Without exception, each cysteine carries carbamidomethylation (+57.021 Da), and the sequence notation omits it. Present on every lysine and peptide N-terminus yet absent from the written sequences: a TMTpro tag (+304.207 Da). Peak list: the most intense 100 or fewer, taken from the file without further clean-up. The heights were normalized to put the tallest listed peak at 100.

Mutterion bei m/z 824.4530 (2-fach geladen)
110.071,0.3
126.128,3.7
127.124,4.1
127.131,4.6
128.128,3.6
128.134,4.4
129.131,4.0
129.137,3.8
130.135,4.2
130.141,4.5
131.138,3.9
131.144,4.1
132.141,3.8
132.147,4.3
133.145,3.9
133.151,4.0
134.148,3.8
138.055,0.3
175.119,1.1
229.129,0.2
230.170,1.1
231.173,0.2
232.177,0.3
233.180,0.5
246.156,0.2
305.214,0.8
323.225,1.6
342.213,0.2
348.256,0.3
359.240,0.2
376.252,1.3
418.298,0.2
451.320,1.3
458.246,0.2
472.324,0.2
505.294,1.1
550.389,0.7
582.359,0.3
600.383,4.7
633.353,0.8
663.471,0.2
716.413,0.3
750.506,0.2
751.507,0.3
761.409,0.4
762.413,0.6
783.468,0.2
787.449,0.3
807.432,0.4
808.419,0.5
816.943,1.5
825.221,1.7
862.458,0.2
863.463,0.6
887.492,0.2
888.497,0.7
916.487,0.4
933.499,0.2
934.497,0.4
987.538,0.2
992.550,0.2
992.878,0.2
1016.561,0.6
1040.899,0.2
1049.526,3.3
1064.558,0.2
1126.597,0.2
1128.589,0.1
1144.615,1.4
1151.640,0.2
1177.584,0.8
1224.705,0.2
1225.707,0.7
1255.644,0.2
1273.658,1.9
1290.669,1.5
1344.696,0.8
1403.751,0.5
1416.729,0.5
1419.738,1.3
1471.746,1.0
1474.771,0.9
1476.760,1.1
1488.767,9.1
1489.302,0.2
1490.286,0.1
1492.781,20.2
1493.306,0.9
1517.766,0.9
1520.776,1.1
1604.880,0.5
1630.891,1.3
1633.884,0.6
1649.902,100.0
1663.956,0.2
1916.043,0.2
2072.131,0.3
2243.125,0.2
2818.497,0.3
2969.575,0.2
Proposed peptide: AEQQTADQLLAR
Confidence in the match: high, 90%
Mods: only the fixed ones; Molecular formula: C63[13C]7H119N19[15N]2O24; Calculated monoisotopic mass: 1646.8912 Da; Share of listed intensity explained: 31%; Measured neutral mass: 1646.891 Da; Order not fixed by the main ion series: none
Fragment assignments: 126.128 tag reporter; 127.124 tag reporter; 127.131 tag reporter; 128.128 tag reporter; 128.134 tag reporter; 129.131 tag reporter; 129.137 tag reporter; 130.135 tag reporter; 130.141 tag reporter; 131.138 tag reporter; 131.144 tag reporter; 132.141 tag reporter; 132.147 tag reporter; 133.145 tag reporter; 133.151 tag reporter; 134.148 tag reporter; 175.119 y1+; 229.129 y2-NH3+; 246.156 y2+; 305.214 tag ion; 342.213 y3-NH3+; 348.256 a1+; 359.240 y3+; 376.252 b1+; 472.324 y4+; 505.294 b2+; 600.383 y5+; 633.353 b3+; 761.409 b4+; 862.458 b5+; 887.492 y8+; 916.487 b6-NH3+; 933.499 b6+; 1126.597 y10-NH3+; 1255.644 y11-NH3+

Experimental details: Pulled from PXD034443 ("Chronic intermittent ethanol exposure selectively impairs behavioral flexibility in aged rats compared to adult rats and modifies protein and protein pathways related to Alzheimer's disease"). Sampled organism(s): Rattus norvegicus. The sample: material: hippocampus; time: young adult (8 weeks old at start); tmt mix: ethanol gavage and water gavage rats; fraction: 14. Digest: trypsin. Spectra from Q Exactive HF.